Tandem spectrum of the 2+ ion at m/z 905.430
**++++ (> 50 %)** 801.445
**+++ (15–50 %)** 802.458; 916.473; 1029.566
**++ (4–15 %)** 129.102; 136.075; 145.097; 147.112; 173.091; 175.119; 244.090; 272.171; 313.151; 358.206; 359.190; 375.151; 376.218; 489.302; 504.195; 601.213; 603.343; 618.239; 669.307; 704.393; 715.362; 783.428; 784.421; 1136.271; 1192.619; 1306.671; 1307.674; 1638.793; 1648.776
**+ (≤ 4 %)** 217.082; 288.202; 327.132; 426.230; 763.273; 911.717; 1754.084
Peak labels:
  147.112 y1
  376.218 y3
  489.302 y4
  603.343 y5
  704.393 y6
  801.445 y7
  916.473 y8
  1029.566 y9
  1192.619 y10
  1306.671 y11
  173.091 b2
  375.151 b4
  504.195 b5
  618.239 b6
  129.102 y1-H2O
  358.206 y3-H2O
  359.190 y3-NH3
  783.428 y7-H2O
  784.421 y7-NH3
  601.213 b6-NH3
  145.097 a2
  244.090 int EN
  313.151 int PTN
  136.075 Y immonium
Candidates, best first: {"TASDENYLDPTNLQTK": 0.99}
Modifications: none
Elemental formula: C76H120N20O31
Calculated monoisotopic mass: 1808.8428 Da
Cleavages seen: 12 of 15
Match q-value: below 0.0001
From protein: SPTA (MEDL_68691, A0A8S3VPY6)
Measured neutral mass: 1808.845 Da
Stretches of unproven order: T1-A2, S3-D4, Q14-T15

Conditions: Taxonomy: Mytilus edulis. Experimental condition: material: digestive gland mitochondria; extract: phosphoprotein enrichment; treatment: hypoxia-reoxygenation (10 min anoxia, 15 min reoxygenation). Proteolytic enzyme: trypsin. Source instrument: Q Exactive.